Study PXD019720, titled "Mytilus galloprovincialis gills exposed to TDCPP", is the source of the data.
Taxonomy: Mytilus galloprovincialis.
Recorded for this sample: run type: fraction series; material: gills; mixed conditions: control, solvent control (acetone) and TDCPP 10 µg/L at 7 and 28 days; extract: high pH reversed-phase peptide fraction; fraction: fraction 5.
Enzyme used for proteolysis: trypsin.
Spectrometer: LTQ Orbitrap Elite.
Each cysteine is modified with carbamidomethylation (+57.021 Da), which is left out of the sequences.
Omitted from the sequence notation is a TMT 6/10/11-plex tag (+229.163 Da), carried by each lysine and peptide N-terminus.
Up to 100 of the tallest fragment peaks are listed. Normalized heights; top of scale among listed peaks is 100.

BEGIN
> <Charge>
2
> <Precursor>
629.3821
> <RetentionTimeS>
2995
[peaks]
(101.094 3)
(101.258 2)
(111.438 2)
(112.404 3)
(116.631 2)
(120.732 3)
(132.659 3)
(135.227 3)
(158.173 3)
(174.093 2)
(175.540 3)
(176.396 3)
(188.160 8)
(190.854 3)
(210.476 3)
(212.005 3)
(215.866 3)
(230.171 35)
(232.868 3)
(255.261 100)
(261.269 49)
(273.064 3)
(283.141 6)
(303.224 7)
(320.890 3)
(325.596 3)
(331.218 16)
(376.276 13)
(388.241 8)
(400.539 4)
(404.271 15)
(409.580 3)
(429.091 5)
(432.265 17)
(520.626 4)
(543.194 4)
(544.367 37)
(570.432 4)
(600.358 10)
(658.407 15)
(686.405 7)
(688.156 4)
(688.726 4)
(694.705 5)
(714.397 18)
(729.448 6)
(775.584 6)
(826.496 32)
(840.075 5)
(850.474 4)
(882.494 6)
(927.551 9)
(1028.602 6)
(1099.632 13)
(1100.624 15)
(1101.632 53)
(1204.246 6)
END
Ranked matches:
#1 TTPANPAK (99%)
PTMs: only the fixed ones | Cleavages seen: 6 of 7 | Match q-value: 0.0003
Peak assignments: 376.276 -> y1, 544.367 -> y3, 658.407 -> y4, 729.448 -> y5, 826.496 -> y6, 927.551 -> y7, 331.218 -> b1, 432.265 -> b2, 600.358 -> b4, 714.397 -> b5, 882.494 -> b7, 303.224 -> a1, 404.271 -> a2, 686.405 -> a5, 283.141 -> int PAN, 230.171 -> cleaved tag